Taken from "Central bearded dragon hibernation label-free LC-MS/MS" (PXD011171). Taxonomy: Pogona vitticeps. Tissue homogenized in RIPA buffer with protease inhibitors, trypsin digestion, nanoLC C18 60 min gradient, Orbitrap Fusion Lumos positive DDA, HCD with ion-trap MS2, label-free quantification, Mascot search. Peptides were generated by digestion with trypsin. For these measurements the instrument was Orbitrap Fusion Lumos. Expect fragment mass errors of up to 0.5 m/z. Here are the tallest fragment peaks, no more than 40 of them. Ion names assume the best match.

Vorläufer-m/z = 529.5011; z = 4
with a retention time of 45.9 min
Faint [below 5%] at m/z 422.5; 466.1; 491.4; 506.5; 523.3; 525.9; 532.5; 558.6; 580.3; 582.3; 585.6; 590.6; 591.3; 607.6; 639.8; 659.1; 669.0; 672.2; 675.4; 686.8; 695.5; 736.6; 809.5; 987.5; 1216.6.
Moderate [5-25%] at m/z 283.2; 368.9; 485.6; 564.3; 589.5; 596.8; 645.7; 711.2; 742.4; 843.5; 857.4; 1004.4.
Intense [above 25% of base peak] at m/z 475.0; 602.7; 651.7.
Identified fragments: 283.2 a2 | 368.9 y5++ | 475.0 y7++ | 523.3 y8-H2O++ | 532.5 y8++ | 580.3 y9-H2O++ | 582.3 b4 | 589.5 y9++ | 602.7 y14+++ | 651.7 y15+++ | 695.5 b5 | 711.2 y11++ | 736.6 y5 | 809.5 b6
Best hit: YFDRINENDPDYIRER (99%)
Modifications: none; Theoretical neutral mass: 2113.9817 Da; Precursor error: -3.0 ppm; Share of listed intensity explained: 70%; Bonds covered: 9 of 15; From protein: Gamma-adducin isoform X1 (ADD3, A0A6J0SKV8); Location: 24-39; Stretches of unproven order: D3-R4, P10-D11, Y12-R16